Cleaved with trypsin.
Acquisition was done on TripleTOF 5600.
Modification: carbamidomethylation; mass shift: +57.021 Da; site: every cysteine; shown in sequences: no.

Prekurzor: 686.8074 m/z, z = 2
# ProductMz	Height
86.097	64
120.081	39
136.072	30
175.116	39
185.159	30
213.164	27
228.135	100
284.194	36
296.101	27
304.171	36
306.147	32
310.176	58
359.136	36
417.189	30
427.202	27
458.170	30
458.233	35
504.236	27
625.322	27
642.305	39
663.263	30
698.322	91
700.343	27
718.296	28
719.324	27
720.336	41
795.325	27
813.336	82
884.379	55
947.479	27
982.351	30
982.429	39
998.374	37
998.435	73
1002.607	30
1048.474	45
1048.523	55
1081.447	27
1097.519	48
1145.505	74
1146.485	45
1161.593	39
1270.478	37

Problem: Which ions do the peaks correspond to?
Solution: b2 (228.135), y5 (698.322), y6 (813.336), y9 (1145.505), y8 (998.435), immonium L/I (86.097), y2 (310.176), y7 (884.379), immonium F (120.081), y6-H2O (795.325)

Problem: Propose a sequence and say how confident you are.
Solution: LNFNADCLDYK
Confidence: 0.99
Alternative assignments: none close

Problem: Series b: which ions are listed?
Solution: b2.

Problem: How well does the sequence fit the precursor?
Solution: The calculated m/z equals 686.8137; accordingly, the error equals -9.2 ppm.